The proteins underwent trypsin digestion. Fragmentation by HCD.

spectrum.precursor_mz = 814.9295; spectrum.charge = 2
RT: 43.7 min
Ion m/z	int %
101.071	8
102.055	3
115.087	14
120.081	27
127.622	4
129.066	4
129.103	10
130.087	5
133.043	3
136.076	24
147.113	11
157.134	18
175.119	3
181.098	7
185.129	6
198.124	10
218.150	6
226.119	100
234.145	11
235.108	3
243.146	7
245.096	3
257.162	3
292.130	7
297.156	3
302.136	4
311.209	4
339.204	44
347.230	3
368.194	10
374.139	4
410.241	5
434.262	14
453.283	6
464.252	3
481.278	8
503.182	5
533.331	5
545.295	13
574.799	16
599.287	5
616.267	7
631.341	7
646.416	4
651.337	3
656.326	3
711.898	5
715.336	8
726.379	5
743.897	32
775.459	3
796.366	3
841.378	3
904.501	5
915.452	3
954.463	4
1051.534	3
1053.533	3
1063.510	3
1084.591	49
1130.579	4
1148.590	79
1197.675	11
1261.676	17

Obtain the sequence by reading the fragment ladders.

Precursor (2+) at m/z 814.9295: neutral mass 1627.844 Da.

From a start of water plus a proton (19.018), the y ions read from the C-terminal end:
y1 147.113: +128.095 = K
y2 234.145: +87.032 = S
y3 347.230: +113.085 = L/I
y4 434.262: +87.032 = S
y5 533.331: +99.069 = V
y6 646.416: +113.085 = L/I
y7 775.459: +129.043 = E
y8 904.501: +129.042 = E
y9 1051.534: +147.033 = M(+15.99)
y10 1148.590: +97.056 = P
y11 1261.676: +113.086 = L/I
Spacing between the final y ion and MH+: 367.18 = residues not identified by this step

b series, reading in from the N-terminus, initial value a proton (1.007):
b ion 368.194: +367.187 = residues not identified by this step
b ion 481.278: +113.084 = L/I

Together the steps give [367.187 Da]LPM(ox)EELVSLSK, with each open stretch written as its mass. Any L could be I.

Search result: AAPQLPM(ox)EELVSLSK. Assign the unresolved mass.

AAPQ weighs 367.186, for the gap of 367.187.
Calculated mass 1627.849 Da; observed 1627.844 Da.

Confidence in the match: firm, 99%
Fragment annotation:
| m/z | ion |
|---|---|
| 147.113 | y1 |
| 234.145 | y2 |
| 347.230 | y3 |
| 434.262 | y4 |
| 533.331 | y5 |
| 646.416 | y6 |
| 775.459 | y7 |
| 904.501 | y8 |
| 1051.534 | y9 |
| 1148.590 | y10 |
| 574.799 | y10²⁺ |
| 1261.676 | y11 |
| 631.341 | y11²⁺ |
| 743.897 | y13²⁺ |
| 368.194 | b4 |
| 481.278 | b5 |
| 129.103 | y1-H2O |
| 130.087 | y1-NH3 |
| 1084.591 | y10-CH4SO |
| 1130.579 | y10-H2O |
| 1197.675 | y11-CH4SO |
| 711.898 | y13-CH4SO²⁺ |
| 464.252 | b5-NH3 |
| 115.087 | a2 |
| 453.283 | a5 |
| 297.156 | int. APQ |
| 339.204 | int. PQL |
| 374.139 | int. PM(ox)E |
| 410.241 | int. APQL |
| 503.182 | int. PM(ox)EE |
| 616.267 | int. PM(ox)EEL |
| 715.336 | int. PM(ox)EELV |
| 101.071 | imm(Q) |
| 102.055 | imm(E) |